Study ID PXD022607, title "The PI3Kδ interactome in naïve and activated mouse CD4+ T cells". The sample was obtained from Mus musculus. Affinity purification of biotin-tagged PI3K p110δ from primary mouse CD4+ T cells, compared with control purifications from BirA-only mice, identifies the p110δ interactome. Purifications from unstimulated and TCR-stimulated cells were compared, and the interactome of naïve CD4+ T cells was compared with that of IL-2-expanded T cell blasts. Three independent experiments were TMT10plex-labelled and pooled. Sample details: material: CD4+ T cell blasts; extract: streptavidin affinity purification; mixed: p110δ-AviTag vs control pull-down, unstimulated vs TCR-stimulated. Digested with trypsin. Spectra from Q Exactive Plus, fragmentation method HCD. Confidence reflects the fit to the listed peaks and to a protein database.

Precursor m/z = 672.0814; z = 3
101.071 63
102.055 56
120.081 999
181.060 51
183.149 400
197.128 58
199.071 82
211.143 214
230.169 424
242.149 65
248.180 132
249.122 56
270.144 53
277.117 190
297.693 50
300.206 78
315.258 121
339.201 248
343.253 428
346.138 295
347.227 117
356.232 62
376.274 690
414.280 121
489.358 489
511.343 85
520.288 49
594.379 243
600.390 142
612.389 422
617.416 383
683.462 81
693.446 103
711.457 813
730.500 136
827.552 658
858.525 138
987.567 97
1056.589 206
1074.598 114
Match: (tmt)-LPATVFESLPLQIK(tmt)
Confidence: confident, 99%
Calculated monoisotopic mass: 2013.2280 Da
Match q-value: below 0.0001
From protein: Type II inositol 3,4-bisphosphate 4-phosphatase (Inpp4b, Q6P1Y8)
Protein positions: 707-720
Observed mass: 2013.222 Da
Stretches of unproven order: P2-A3
Fragment annotation: Imm-Q 101.071; Imm-E 102.055; Imm-F 120.081; int. LP-CO 183.149; int. LP 211.143; cleaved tag 230.169; int. LQ 242.149; int. FE-CO 249.122; int. PAT 270.144; int. FE 277.117; a1 315.258; int. PLQ 339.201; b1 343.253; y1 376.274; y5²⁺ 414.280; y2 489.358; b3 511.343; b4-H2O 594.379; y3-NH3 600.390; b4 612.389; y3 617.416; a5 683.462; b5-H2O 693.446; b5 711.457; y4 730.500; y5 827.552; b6 858.525; b7 987.567; b8-H2O 1056.589; b8 1074.598